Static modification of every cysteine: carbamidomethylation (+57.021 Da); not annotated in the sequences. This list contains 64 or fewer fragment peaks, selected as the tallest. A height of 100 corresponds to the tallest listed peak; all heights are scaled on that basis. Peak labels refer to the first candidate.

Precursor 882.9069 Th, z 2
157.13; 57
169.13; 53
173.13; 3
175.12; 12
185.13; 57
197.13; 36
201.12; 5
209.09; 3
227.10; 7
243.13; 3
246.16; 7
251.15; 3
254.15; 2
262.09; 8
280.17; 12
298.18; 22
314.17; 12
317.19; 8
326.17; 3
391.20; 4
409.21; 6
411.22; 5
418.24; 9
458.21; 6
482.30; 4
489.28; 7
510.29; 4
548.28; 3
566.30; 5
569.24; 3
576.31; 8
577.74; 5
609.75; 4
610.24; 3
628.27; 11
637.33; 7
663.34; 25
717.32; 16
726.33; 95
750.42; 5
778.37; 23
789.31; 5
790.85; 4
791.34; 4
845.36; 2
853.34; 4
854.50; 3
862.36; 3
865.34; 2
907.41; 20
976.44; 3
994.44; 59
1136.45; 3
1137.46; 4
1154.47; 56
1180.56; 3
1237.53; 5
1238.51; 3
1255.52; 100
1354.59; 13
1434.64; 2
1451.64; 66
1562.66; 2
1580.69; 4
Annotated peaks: y(1) +R at 175.12, y(2) +A at 246.16, y(3) +A at 317.19, y(4) +T at 418.24, y(5) +A at 489.28, y(6) +S at 576.31, y(7) +S at 663.34, y(8) +D at 778.37, y(9) +E at 907.41, y(10) +S at 994.44, y(11) +C at 1154.47, y(11)^2 at 577.74, y(12) +T at 1255.52, y(12)^2 at 628.27, y(13) +V at 1354.59, y(14) +P at 1451.64, y(14)^2 at 726.33, y(15) +E at 1580.69, y(15)^2 at 790.85, b(2) +AL at 185.13, b(3) +E at 314.17, b(4) +P at 411.22, b(5) +V at 510.29, y(10)-H2O at 976.44, y(11)-NH3 at 1137.46, y(14)-H2O^2 at 717.32, a(2) at 157.13, a(5) at 482.30, int. PV-CO at 169.13, int. VT-CO at 173.13, int. PV at 197.13, int. VT at 201.12, int. EP-H2O at 209.09, int. EP at 227.10, int. LE at 243.13, int. TC at 262.09, int. PVT-H2O at 280.17, int. PVT at 298.18, int. EPV at 326.17, int. PVTC at 458.21
Leading candidate: ALEPVTCSEDSSATAAR (confident, 99%)
Modified residues: only the fixed ones | Elemental formula: C70H117N21O30S | Theoretical neutral mass: 1763.7996 Da | Share of listed intensity explained: 91% | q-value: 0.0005 | Source protein: Cystatin fetuin-A-type domain-containing protein (ahsg1, A0A8P4FWC9) | Residues: 22-38 | Protein's organism: Dicentrarchus labrax | Neutral mass: 1763.799 Da | Cleavage: one end was not made by the enzyme | Residues whose order the peaks leave open: A1-L2

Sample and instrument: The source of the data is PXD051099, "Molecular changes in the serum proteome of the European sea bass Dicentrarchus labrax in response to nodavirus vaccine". This sample is of Dicentrarchus labrax origin. Protease: trypsin. The peptides were measured on Orbitrap Exploris 480.